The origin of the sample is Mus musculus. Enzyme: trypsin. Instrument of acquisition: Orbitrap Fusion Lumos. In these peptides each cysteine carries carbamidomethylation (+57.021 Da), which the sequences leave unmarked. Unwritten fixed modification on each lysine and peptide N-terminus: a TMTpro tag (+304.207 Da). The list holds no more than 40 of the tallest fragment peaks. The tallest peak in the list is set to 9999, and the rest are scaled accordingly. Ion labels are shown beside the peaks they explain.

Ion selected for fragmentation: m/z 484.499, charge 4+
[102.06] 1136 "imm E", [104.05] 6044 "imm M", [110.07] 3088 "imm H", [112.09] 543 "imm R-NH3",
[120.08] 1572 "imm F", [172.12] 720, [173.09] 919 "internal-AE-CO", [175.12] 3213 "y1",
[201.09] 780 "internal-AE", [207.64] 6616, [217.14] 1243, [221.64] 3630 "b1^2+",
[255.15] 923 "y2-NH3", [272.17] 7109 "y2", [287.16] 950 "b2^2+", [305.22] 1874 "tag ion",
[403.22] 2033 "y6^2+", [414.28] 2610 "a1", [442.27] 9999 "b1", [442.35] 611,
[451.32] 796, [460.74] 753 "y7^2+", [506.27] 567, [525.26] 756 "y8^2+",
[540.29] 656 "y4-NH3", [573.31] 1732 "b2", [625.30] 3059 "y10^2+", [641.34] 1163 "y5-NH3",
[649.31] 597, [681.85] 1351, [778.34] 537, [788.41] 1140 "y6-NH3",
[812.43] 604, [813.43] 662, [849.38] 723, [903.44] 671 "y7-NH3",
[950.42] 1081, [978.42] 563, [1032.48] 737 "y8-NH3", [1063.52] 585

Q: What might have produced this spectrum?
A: HMLAEEDFTREPR
How sure: 99%
Alternatives: -